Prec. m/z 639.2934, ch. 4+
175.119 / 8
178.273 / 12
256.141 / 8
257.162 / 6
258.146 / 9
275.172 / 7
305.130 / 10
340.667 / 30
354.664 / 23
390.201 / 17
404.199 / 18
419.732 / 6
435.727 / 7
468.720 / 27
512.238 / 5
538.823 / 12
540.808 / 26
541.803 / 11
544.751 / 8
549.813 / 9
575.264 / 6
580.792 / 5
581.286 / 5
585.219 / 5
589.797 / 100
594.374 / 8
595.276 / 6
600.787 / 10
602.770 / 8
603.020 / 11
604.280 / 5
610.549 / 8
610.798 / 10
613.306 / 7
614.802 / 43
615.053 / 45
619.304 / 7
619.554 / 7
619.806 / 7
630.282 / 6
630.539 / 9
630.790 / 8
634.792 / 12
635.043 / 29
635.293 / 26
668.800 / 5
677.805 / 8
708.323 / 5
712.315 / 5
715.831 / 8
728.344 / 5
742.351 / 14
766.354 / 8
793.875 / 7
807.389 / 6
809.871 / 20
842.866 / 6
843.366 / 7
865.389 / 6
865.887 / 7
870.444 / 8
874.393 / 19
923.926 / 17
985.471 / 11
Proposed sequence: RRS(+79.97)EVVESTTESQDKENSHQK - very strong
PTMs: phosphorylation on S3 | Neutral mass: 2553.144 Da
Interpreted peaks: y2 275.172, y5 613.306, y6 742.351, y7 870.444, y7++ 435.727, y8 985.471, y10++ 600.787, y12++ 715.831, y13++ 766.354, y14++ 809.871, y15++ 874.393, y16++ 923.926, b4++ 305.130, b5 708.323, b5++ 354.664, b6 807.389, b6++ 404.199, b7++ 468.720, b8++ 512.238, b11++ 677.805, b14++ 842.866, y2-H2O 257.162, y2-NH3 258.146, y15-H2O++ 865.389, y15-NH3++ 865.887, b4-H3PO4++ 256.141, b7-H3PO4++ 419.732, b10-H2O++ 604.280, b11-H2O++ 668.800, b12-H2O++ 712.315, b14-H3PO4++ 793.875, precursor-H3PO4++++ 614.802, precursor-H2O++++ 634.792, precursor-NH3++++ 635.043, precursor-H3PO4++++ isotope 615.053, precursor-NH3++++ isotope 635.293, b14++ isotope 843.366

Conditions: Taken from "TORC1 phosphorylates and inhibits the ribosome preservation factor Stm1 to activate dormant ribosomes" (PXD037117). The study covers Saccharomyces cerevisiae and Homo sapiens. Sample conditions: extract: phosphopeptides (Fe(III)-IMAC enrichment). Measured on Orbitrap Fusion Lumos.